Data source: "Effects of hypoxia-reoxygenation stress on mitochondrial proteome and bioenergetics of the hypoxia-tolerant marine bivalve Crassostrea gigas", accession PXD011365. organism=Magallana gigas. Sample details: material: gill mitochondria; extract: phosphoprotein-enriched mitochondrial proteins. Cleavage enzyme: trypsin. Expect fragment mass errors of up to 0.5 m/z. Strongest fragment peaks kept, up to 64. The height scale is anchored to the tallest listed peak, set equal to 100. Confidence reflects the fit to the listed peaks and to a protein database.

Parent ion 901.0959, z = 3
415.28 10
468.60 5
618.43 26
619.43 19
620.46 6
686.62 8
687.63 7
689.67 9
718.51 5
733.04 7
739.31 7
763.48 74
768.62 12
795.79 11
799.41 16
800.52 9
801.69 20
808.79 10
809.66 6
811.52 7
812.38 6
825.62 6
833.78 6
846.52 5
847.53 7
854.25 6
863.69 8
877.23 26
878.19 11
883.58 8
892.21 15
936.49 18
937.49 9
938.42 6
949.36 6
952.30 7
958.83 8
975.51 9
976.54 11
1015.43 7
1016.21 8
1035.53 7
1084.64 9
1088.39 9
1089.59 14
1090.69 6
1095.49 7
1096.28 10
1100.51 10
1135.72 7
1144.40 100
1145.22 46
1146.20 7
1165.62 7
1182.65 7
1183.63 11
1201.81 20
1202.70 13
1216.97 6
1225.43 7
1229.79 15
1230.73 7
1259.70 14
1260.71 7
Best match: LGEDPC(cam)NYYIVGTALVHPEEAEPK
Match confidence: 99%
Other contenders: none
Mods: carbamidomethylation on C6 | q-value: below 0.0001
Interpreted peaks: 415.28 is b4 | 689.67 is y13++ | 763.48 is y20+++ | 768.62 is b14-H2O++ | 799.41 is y7 | 800.52 is y7 13C | 801.69 is y21+++ | 877.23 is y16++ | 883.58 is b16++ | 936.49 is y8 | 937.49 is y8 13C | 949.36 is b8 | 958.83 is y17++ | 1035.53 is y9 | 1144.40 is y20++ | 1201.81 is y21++ | 1225.43 is b10 | 1229.79 is b22++